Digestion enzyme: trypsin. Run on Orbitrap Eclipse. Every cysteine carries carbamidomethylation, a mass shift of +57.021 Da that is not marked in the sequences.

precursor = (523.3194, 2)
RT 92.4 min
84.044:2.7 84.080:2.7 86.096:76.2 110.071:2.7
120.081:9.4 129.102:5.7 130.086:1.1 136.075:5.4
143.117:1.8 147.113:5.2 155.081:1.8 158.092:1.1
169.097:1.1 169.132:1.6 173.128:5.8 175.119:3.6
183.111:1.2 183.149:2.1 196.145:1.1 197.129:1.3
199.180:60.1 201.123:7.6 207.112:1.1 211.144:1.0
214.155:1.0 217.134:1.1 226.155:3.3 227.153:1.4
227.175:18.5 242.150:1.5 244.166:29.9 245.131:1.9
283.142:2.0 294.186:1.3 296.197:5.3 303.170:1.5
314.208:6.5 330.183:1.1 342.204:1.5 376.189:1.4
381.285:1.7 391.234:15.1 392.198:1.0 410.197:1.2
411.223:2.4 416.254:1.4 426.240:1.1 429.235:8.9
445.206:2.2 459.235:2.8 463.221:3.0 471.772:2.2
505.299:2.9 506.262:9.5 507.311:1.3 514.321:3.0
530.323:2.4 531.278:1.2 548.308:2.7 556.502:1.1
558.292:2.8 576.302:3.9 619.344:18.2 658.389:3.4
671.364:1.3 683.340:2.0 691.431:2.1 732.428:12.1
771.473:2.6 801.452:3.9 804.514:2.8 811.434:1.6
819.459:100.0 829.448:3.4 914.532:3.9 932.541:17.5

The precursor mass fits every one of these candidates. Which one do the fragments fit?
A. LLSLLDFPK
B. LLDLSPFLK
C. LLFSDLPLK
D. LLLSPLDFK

Option A: LLSLLDFPK. Matched b and y ions per candidate: 10 for A, 5 for B, 5 for C and 6 for D.

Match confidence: 99%
Peak labels: 147.113 y1 +K, 244.166 y2 +P, 391.234 y3 +F, 506.262 y4 +D, 619.344 y5 +L, 732.428 y6 +L, 819.459 y7 +S, 932.541 y8 +L, 227.175 b2 +LL, 314.208 b3 +S, 129.102 y1-18, 130.086 y1-17, 226.155 y2-18, 801.452 y7-18, 914.532 y8-18, 296.197 b3-18, 199.180 a2, 173.128 internal LS-28, 183.111 internal LS-18, 201.123 internal LS, 217.134 internal FP-28, 245.131 internal FP, 342.204 internal LLD, 376.189 internal LDF, 429.235 internal SLLD, 84.080 K-17 immonium, 86.096 L/I immonium, 120.081 F immonium